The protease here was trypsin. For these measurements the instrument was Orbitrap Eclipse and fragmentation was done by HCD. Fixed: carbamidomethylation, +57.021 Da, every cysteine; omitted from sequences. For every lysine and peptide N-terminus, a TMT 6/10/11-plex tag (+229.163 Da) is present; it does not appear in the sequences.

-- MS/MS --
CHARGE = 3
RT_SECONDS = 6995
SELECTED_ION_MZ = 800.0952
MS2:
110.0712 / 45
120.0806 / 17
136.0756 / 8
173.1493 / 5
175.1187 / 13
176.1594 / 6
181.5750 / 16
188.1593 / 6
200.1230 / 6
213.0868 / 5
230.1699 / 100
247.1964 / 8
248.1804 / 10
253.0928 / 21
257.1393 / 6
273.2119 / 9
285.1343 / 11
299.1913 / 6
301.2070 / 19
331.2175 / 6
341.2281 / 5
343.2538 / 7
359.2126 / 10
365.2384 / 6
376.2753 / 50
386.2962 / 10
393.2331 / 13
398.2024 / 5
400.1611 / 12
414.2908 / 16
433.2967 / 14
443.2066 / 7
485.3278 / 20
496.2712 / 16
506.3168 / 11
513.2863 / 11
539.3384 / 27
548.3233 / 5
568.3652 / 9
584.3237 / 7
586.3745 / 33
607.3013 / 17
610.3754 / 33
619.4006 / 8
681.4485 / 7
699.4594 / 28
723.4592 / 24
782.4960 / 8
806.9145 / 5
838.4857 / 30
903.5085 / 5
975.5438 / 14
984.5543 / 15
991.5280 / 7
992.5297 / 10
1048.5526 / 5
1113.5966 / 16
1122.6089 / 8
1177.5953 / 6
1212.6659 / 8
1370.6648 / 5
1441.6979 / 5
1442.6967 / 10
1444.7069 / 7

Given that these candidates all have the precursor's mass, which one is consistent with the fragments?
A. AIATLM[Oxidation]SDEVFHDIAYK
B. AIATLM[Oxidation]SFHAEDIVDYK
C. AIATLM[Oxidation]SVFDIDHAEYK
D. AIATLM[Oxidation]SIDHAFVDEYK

A fits best.

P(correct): 0.99
Ion assignments: 110.0712 immonium H | 120.0806 immonium F | 136.0756 immonium Y | 230.1699 cleaved tag | 253.0928 int HD | 257.1393 int FH-CO | 273.2119 a1+ | 285.1343 int FH | 301.2070 b1+ | 376.2753 y1+ | 386.2962 a2+ | 400.1611 int FHD | 414.2908 b2+ | 485.3278 b3+ | 539.3384 y2+ | 568.3652 b4-H2O+ | 586.3745 b4+ | 610.3754 y3+ | 681.4485 b5-H2O+ | 699.4594 b5+ | 723.4592 y4+ | 782.4960 b6-CH4SO+ | 838.4857 y5+ | 975.5438 y6+ | 984.5543 b8-CH4SO+ | 1048.5526 b8+ | 1113.5966 b9-CH4SO+ | 1122.6089 y7+ | 1177.5953 b9+ | 1212.6659 b10-CH4SO+